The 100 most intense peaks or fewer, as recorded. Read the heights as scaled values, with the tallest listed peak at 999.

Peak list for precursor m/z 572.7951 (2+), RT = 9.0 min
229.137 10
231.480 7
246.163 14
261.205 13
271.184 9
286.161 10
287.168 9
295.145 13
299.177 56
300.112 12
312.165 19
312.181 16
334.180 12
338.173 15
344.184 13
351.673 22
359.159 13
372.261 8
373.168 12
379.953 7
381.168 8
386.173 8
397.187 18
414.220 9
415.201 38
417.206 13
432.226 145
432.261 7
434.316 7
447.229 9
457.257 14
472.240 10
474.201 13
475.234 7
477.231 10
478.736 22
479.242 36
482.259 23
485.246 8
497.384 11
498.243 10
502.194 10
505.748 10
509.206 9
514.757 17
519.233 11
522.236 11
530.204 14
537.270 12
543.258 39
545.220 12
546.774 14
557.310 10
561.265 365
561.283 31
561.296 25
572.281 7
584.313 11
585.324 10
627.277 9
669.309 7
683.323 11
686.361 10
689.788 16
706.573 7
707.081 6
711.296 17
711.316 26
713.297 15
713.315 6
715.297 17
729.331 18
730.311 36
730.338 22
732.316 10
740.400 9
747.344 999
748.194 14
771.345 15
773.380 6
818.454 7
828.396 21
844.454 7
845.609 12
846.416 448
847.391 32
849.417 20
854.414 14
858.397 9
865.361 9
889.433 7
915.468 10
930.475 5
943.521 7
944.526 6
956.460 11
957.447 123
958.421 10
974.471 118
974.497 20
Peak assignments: 432.23 y4, 561.27 y5, 747.34 y6, 846.42 y7, 974.47 y8, 299.18 b3, 584.31 b5, 415.20 y4-NH3, 543.26 y5-H2O, 729.33 y6-H2O, 730.31 y6-NH3, 828.40 y7-H2O, 956.46 y8-H2O, 957.45 y8-NH3, 478.74 y8-H2O 2+, 502.19 int WEGE
Candidates:
1. GLQVWEGEAR (0.99)
Elemental formula: C50H77N15O16
Theoretical neutral mass: 1143.5673 Da
Precursor error: +7.3 ppm
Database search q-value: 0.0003
Neutral mass: 1143.576 Da
Residues whose order the peaks leave open: G1-L2, G7-R10

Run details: The peptides come from proteins digested with trypsin.